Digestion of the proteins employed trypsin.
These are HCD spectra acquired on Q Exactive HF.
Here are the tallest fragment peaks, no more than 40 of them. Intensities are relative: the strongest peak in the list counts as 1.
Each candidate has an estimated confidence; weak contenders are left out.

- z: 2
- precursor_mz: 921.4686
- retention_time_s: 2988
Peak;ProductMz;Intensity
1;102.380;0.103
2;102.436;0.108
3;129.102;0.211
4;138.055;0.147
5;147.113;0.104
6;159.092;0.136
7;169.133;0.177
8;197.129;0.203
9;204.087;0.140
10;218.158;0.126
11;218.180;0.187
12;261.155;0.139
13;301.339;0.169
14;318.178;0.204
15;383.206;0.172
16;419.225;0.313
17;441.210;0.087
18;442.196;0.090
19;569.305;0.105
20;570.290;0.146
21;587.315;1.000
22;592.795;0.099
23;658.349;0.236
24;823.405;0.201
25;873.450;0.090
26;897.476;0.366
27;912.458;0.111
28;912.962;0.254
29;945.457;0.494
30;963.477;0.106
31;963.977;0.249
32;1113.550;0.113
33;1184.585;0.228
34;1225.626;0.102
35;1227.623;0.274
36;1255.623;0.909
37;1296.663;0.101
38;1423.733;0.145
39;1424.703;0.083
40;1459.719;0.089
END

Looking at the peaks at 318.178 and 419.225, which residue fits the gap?
The separation is 101.047, consistent with threonine (T) at residue mass 101.048.

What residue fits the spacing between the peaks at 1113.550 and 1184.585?
Here the gap is 71.035, a match for alanine (A) with its residue mass of 71.037.

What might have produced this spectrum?
PVWYAGRDPAAAPATGNK
Estimated probability: 99%

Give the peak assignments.
129.102 (y(1)-H2O); 147.113 (y(1)); 159.092 (imm(W)); 169.133 (a(2)); 197.129 (b(2)); 261.155 (y(2)); 318.178 (y(3)); 383.206 (b(3)); 419.225 (y(4)); 441.210 (internal PATGN); 569.305 (y(6)-H2O); 570.290 (y(6)-NH3); 587.315 (y(6)); 592.795 (b(11)++); 658.349 (y(7)); 823.405 (y(16)++); 897.476 (y(10)); 912.458 (precursor-H2O++); 912.962 (precursor-NH3++); 945.457 (b(8)); 1113.550 (b(10)); 1184.585 (b(11)); 1225.626 (y(13)); 1227.623 (a(12)); 1255.623 (b(12)); 1296.663 (y(14)); 1459.719 (y(15))

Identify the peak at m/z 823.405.
m/z: 823.405 | Ion: y(16)++ | Description: the last 16 residues (WYAGRDPAAAPATGNK), charge 2+